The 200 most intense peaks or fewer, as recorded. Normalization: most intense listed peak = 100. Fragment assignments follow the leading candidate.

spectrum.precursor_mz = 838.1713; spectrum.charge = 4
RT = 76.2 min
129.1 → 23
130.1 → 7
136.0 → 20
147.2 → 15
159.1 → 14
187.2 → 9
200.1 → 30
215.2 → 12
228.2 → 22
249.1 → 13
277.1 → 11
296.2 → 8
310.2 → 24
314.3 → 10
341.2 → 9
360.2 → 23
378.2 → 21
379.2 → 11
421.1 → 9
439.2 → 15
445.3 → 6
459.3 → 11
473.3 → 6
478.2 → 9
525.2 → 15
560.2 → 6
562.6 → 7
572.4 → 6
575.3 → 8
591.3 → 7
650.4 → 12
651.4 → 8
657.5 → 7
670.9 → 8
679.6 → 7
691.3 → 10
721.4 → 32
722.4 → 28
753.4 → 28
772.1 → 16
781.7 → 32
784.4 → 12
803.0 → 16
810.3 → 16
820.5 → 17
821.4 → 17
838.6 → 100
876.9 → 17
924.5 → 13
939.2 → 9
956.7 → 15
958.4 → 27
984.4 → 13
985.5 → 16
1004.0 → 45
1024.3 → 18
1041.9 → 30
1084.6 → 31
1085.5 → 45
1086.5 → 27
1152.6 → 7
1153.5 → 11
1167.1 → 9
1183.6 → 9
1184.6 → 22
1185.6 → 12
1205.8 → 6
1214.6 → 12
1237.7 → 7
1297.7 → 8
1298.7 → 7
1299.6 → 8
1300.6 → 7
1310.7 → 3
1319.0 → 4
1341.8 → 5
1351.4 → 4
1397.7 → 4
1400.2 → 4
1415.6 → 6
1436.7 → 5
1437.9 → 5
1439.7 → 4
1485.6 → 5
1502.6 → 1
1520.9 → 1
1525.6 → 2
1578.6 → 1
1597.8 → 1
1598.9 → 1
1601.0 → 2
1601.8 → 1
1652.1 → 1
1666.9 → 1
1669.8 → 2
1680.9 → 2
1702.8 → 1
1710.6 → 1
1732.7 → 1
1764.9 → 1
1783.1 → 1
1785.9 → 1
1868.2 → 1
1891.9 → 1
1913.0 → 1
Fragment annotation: y1 +K = 147.2 | y2 +Y = 310.2 | y3 +E = 439.2 | y8 = 1024.3 | y9 +K = 1152.6 | y10 +F = 1299.6 | y10++ = 650.4 | y11 +W = 1485.6 | y12 +L = 1598.9 | y13 +A = 1669.8 | y14 +I = 1783.1 | y15++ +E = 956.7 | y24+++ = 939.2 | y25++ +G = 1436.7 | y25+++ = 958.4 | y26+++ +H = 1004.0 | y27+++ +I = 1041.9 | b2 +NI = 228.2 | b3 +I = 341.2 | b4 +H = 478.2 | b13 = 1310.7 | b15++ +KE = 784.4 | b16 +I = 1680.9 | b27++ = 1520.9 | y1-H2O = 129.1 | y3-H2O = 421.1 | b25-H2O++ = 1397.7 | a2 = 200.1 | Y immonium = 136.0 | W immonium = 159.1 | y10 isotope = 1300.6
Peptide call: NIIHGSDSVDSANKEIALWFKDEELVEYK, 0.99
Formula: C150H229N37O50
Calculated monoisotopic mass: 3348.6514 Da
Explained intensity: 32%
Organism: Xenopus laevis

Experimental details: The biological material was derived from Xenopus laevis. Sample details: material: egg extract; extract: biotinylated H3.3 N-terminal tail peptide pull-down, streptavidin beads. Protease for the digest: trypsin. Spectra from Orbitrap Fusion, fragmentation method HCD. The fragment scans are low resolution (about ±0.5 m/z).